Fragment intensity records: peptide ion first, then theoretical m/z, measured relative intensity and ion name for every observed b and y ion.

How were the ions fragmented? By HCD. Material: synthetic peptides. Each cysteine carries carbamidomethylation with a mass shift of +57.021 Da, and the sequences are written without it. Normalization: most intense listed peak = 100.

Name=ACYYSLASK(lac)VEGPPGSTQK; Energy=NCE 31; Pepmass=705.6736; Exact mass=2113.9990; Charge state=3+
138.089  3 (y2++)
147.113  37 (y1+)
232.075  1 (b2+)
275.171  5 (y2+)
357.693  17 (y7++)
376.219  6 (y3+)
386.203  3 (y8++)
463.251  8 (y4+)
520.273  14 (y5+)
600.317  7 (y11++)
617.325  42 (y6+)
679.352  3 (y13++)
714.378  60 (y7+)
771.400  100 (y8+)
900.442  46 (y9+)
999.511  25 (y10+)
1286.659  3 (y12+)
1470.780  2 (y14+)
END

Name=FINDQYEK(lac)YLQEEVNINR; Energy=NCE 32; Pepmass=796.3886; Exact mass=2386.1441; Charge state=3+
175.119  47 (y1+)
261.160  18 (b2+)
289.162  25 (y2+)
375.203  12 (b3+)
402.246  23 (y3+)
490.230  11 (b4+)
501.254  2 (y8++)
516.289  61 (y4+)
555.759  15 (b8++)
615.357  42 (y5+)
618.288  20 (b5+)
637.290  1 (b9++)
739.386  6 (y11++)
744.400  64 (y6+)
757.862  3 (b11++)
781.352  18 (b6+)
822.383  1 (b12++)
873.442  100 (y7+)
910.394  14 (b7+)
1001.501  75 (y8+)
1050.002  4 (b16++)
1110.510  14 (b8+)
1114.585  25 (y9+)
1273.573  4 (b9+)
1277.648  9 (y10+)
1386.658  4 (b10+)
1514.716  1 (b11+)
END

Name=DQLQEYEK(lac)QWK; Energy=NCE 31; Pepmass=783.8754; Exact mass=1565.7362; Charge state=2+
147.113  23 (y1+)
244.093  100 (b2+)
333.192  19 (y2+)
357.177  18 (b3+)
461.251  7 (y3+)
477.240  2 (y6++)
485.235  1 (b4+)
614.278  7 (b5+)
661.367  20 (y4+)
662.333  8 (y9++)
790.409  6 (y5+)
953.473  34 (y6+)
1082.515  22 (y7+)
1106.500  1 (b8+)
1210.574  9 (y8+)
1234.559  1 (b9+)
1323.658  9 (y9+)
END

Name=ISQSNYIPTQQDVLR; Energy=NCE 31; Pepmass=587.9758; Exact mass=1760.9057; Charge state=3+
175.119  13 (y1+)
201.123  9 (b2+)
288.203  8 (y2+)
329.182  2 (b3+)
387.271  14 (y3+)
416.214  4 (b4+)
430.235  1 (y7++)
478.762  46 (y8++)
502.298  10 (y4+)
530.257  10 (b5+)
535.304  1 (y9++)
630.357  10 (y5+)
693.320  24 (b6+)
758.416  15 (y6+)
806.404  3 (b7+)
859.463  16 (y7+)
903.457  1 (b8+)
956.516  100 (y8+)
1004.505  1 (b9+)
END

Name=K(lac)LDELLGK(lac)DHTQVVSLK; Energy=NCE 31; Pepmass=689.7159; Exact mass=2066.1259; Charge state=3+
147.113  68 (y1+)
260.197  23 (y2+)
314.207  35 (b2+)
347.229  41 (y3+)
429.234  18 (b3+)
446.297  9 (y4+)
545.366  1 (y5+)
558.277  19 (b4+)
642.351  78 (y11++)
647.338  4 (b10++)
671.361  16 (b5+)
673.424  6 (y6+)
698.893  40 (y12++)
755.435  17 (y13++)
774.472  20 (y7+)
784.445  3 (b6+)
811.425  32 (b13++)
819.957  36 (y14++)
877.470  100 (y15++)
911.531  31 (y8+)
934.012  24 (y16++)
1026.558  15 (y9+)
1156.610  11 (b9+)
1226.674  9 (y10+)
1283.695  8 (y11+)
1396.779  1 (y12+)
END

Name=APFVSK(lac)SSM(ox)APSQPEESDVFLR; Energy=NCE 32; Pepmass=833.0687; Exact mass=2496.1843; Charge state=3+
169.097  7 (b2+)
175.119  20 (y1+)
288.203  5 (y2+)
316.166  10 (b3+)
325.187  2 (y5++)
351.695  1 (b6++)
395.211  2 (b7++)
415.234  9 (b4+)
435.271  6 (y3+)
438.727  1 (b8++)
512.244  4 (b9++)
534.340  9 (y4+)
546.272  29 (y9++)
547.763  4 (b10++)
596.289  5 (b11++)
639.805  3 (b12++)
649.367  2 (y5+)
702.344  13 (y12++)
703.835  1 (b13++)
736.399  11 (y6+)
752.361  1 (b14++)
789.414  6 (b7+)
865.441  12 (y7+)
876.446  7 (b8+)
924.920  1 (b17++)
982.433  1 (b18++)
994.484  16 (y8+)
998.470  1 (y17++)
1023.482  8 (b9+)
1091.520  100 (y19++)
1091.537  100 (y9+)
1094.519  29 (b10+)
1278.604  2 (b12+)
1306.627  7 (y11+)
1403.680  3 (y12+)
1406.662  3 (b13+)
1474.717  1 (y13+)
END